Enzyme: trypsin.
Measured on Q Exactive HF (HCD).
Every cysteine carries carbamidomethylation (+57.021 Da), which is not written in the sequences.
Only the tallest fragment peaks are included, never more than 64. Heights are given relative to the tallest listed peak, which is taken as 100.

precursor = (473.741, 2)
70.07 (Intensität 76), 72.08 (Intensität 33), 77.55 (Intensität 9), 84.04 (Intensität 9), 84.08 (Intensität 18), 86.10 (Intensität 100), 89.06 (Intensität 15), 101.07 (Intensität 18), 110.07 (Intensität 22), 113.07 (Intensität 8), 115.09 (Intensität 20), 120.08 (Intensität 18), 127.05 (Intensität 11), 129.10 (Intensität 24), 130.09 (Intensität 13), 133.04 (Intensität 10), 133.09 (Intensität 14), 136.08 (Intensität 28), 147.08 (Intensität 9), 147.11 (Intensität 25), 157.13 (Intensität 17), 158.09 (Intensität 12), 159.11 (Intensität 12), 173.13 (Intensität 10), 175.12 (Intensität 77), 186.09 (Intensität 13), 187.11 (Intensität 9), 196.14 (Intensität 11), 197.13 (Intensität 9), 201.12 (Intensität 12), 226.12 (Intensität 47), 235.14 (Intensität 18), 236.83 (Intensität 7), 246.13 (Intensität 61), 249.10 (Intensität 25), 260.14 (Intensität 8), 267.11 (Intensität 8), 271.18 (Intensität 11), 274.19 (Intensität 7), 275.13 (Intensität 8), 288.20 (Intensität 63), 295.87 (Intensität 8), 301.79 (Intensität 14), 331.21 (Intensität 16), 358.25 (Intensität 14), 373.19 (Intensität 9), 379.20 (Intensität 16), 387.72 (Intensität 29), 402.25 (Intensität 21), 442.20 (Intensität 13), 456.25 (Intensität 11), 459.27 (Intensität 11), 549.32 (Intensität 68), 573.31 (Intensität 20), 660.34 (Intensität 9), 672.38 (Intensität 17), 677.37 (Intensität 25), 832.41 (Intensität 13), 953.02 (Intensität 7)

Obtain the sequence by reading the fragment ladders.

The precursor m/z of 473.741 at charge 2+ translates to a neutral mass of 945.467 Da.

y ions: C-terminus first, starting mass water plus a proton (19.018):
y1 175.12: +156.10 = R
y2 274.19: +99.07 = V
y3 331.21: +57.02 = G
y4 402.25: +71.04 = A
y5 549.32: +147.07 = F
y6 677.37: +128.05 = Q
Beyond the last y ion, up to the whole peptide (MH+): 269.10 = a gap, not read here

Putting the steps together: {269.10}QFAGVR. This is not a full sequence.

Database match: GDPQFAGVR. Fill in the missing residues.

269.10 Da is GDP, whose residues add up to 269.101.
Total: 945.467 Da calculated, 945.467 Da from the precursor.

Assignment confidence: 99%
Ions assigned:
70.07 imm(P)
72.08 imm(V)
84.04 imm(Q-NH3)
101.07 imm(Q)
120.08 imm(F)
158.09 y1-NH3
175.12 y1
274.19 y2
331.21 y3
373.19 int PQF
379.20 y7-NH3++
387.72 y7++
402.25 y4
549.32 y5
660.34 y6-NH3
677.37 y6